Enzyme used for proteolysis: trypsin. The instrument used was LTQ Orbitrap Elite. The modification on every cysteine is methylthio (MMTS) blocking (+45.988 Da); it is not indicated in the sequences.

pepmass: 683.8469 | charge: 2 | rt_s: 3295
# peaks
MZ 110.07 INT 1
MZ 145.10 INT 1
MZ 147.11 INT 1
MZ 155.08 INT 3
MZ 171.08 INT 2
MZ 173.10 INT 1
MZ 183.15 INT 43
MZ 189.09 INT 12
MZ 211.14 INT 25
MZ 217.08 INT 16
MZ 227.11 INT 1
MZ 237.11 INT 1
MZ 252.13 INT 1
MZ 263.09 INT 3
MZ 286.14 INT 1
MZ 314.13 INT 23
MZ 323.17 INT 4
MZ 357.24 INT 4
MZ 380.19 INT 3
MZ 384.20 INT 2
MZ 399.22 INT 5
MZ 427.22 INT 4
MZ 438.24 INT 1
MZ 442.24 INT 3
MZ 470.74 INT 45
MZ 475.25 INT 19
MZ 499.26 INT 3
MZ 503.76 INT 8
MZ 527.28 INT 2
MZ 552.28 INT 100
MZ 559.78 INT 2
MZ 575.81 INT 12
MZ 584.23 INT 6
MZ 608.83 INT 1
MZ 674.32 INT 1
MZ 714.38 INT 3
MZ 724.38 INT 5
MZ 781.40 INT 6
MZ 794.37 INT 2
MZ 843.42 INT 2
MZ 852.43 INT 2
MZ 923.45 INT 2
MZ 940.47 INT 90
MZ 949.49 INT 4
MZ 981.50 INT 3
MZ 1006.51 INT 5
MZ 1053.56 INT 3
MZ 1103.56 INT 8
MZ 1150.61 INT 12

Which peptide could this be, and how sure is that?
#1 SEPIPENNEPLK, firm

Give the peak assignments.
* 147.11 = y(1)+
* 183.15 = internal-PI-CO
* 189.09 = a(2)+
* 211.14 = internal-PI
* 217.08 = b(2)+
* 286.14 = a(3)+
* 314.13 = b(3)+
* 399.22 = a(4)+
* 427.22 = b(4)+
* 470.74 = y(8)++
* 527.28 = y(9)++
* 575.81 = y(10)++
* 584.23 = internal-PENNE
* 714.38 = y(6)+
* 843.42 = y(7)+
* 923.45 = y(8)-NH3+
* 940.47 = y(8)+
* 1053.56 = y(9)+
* 1150.61 = y(10)+